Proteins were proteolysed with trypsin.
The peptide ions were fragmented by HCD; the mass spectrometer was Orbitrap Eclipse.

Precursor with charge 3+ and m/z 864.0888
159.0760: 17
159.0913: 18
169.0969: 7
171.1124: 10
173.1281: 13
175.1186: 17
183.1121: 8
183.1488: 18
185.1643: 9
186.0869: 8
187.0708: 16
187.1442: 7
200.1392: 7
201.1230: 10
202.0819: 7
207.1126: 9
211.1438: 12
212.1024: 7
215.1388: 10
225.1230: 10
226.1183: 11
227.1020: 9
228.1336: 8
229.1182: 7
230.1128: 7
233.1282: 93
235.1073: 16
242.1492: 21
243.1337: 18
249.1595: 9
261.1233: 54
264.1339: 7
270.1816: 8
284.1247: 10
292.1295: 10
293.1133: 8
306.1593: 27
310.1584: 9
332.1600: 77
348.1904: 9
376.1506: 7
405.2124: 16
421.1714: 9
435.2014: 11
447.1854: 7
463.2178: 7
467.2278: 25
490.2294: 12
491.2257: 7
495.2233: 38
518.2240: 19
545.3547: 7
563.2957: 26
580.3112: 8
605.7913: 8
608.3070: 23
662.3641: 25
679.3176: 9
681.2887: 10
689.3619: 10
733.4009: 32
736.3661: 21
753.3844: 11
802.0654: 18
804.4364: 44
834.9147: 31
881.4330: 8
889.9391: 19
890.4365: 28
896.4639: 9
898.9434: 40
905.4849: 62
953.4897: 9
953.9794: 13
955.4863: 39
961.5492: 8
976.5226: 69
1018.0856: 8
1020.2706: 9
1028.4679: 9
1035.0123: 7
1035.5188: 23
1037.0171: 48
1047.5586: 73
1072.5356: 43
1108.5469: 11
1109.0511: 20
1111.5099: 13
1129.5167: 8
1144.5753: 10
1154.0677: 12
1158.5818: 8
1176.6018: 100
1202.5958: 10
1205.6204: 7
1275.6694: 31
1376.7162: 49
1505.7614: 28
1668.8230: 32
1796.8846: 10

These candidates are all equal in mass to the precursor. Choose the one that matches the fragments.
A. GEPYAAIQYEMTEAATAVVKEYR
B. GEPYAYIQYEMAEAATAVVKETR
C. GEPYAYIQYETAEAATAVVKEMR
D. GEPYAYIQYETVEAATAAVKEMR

The answer is D. Matching b and y ions: 10 for A, 19 for B, 23 for C and 29 for D.

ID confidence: 0.99
Identified fragments: 175.1186 y1 | 306.1593 y2 | 435.2014 y3 | 563.2957 y4 | 662.3641 y5 | 733.4009 y6 | 804.4364 y7 | 905.4849 y8 | 976.5226 y9 | 1047.5586 y10 | 1176.6018 y11 | 1275.6694 y12 | 1376.7162 y13 | 1505.7614 y14 | 753.3844 y14²⁺ | 1668.8230 y15 | 834.9147 y15²⁺ | 1796.8846 y16 | 898.9434 y16²⁺ | 955.4863 y17²⁺ | 1037.0171 y18²⁺ | 1072.5356 y19²⁺ | 1154.0677 y20²⁺ | 1202.5958 y21²⁺ | 802.0654 y21³⁺ | 187.0708 b2 | 284.1247 b3 | 447.1854 b4 | 518.2240 b5 | 681.2887 b6 | 1158.5818 y11-H2O | 889.9391 y16-H2O²⁺ | 890.4365 y16-NH3²⁺ | 159.0760 a2 | 490.2294 a5 | 171.1124 int. AV | 173.1281 int. TV-CO | 183.1121 int. TV-H2O | 201.1230 int. TV | 207.1126 int. YA-CO | 227.1020 int. EP | 229.1182 int. VE | 233.1282 int. PY-CO | 235.1073 int. YA | 242.1492 int. IQ | 261.1233 int. PY | 264.1339 int. QY-CO | 292.1295 int. QY | 293.1133 int. YE | 332.1600 int. PYA | 348.1904 int. AYI | 405.2124 int. YIQ | 421.1714 int. QYE | 495.2233 int. PYAY | 608.3070 int. PYAYI | 736.3661 int. PYAYIQ